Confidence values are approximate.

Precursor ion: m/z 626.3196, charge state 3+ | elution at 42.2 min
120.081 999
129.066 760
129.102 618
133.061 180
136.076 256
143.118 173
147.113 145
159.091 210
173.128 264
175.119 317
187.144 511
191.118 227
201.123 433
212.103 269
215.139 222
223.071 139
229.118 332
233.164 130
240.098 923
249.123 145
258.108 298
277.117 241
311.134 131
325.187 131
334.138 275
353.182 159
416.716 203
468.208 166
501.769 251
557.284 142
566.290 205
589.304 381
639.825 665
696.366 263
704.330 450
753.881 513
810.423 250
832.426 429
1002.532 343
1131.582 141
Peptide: EQIDIFEGIKDSQAQR (prob. 0.99)
Mods: none
Precursor error: +2.3 ppm
Explained intensity: 66%
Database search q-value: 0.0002
From protein: Succinate--CoA ligase [GDP-forming] subunit beta, mitochondrial (Suclg2, Q9Z2I8)
Residues: 192-207
Organism: Mus musculus
Neutral mass: 1875.937 Da
Assignments:
120.081	immonium F
175.119	y1+
201.123	int. ID-CO
229.118	int. ID
240.098	b2-H2O+
249.123	int. FE-CO
258.108	b2+
277.117	int. FE
334.138	int. FEG
353.182	b3-H2O+
416.716	y7++
468.208	b4-H2O+
501.769	y9++
557.284	y10-H2O++
566.290	y10++
589.304	y5+
639.825	y11++
696.366	y12++
704.330	y6+
753.881	y13++
810.423	y14++
832.426	y7+
1002.532	y9+
1131.582	y10+

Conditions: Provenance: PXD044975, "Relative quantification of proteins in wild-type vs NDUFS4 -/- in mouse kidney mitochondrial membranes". The sample was sourced from Mus musculus. Recorded for this sample: material: kidney mitochondrial membranes; genotype: wild type; health: healthy; time: age 4-5 weeks. Peptides were generated by digestion with trypsin. Instrument used: Q Exactive HF. Fragmentation used: HCD.